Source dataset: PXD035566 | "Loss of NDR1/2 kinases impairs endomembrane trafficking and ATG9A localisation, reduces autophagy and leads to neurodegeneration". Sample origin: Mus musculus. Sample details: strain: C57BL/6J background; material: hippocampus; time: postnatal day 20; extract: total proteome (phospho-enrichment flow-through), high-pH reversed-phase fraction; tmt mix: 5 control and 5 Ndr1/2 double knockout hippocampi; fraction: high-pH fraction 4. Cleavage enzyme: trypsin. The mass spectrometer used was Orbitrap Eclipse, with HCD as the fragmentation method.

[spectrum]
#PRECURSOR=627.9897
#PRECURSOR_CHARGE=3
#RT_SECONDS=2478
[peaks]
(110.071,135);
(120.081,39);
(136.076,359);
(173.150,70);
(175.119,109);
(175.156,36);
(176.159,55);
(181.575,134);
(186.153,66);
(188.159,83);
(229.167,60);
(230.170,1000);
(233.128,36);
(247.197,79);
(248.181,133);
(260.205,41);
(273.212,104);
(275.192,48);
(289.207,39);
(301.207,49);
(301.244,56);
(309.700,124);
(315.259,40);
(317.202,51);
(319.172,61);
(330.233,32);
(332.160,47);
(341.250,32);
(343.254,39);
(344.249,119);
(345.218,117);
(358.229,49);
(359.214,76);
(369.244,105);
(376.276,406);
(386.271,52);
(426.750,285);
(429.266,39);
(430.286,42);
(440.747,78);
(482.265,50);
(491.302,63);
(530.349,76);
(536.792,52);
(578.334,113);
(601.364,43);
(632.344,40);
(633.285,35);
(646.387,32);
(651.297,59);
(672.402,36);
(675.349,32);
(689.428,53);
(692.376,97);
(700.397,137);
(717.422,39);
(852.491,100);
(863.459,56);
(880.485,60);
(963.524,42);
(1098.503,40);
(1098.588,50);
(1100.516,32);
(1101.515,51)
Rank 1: (+229.16)-RPYAYM(+15.99)YNSDK(+229.16) (prob. 99%)
Elemental formula: C79[13C]8H130N18[15N]2O24S | Precursor mass error: -1.3 ppm | Intensity explained: 48% | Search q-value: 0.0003
Assigned peaks:
376.276 → y1
491.302 → y2
578.334 → y3
692.376 → y4
386.271 → b1
646.387 → b3
717.422 → b4
359.214 → b4²⁺
880.485 → b5
440.747 → b5²⁺
675.349 → y4-NH3
700.397 → b4-NH3
863.459 → b5-NH3
963.524 → b6-CH4SO
689.428 → a4
852.491 → a5
332.160 → internal-PYA
136.076 → immonium Y
230.170 → cleaved tag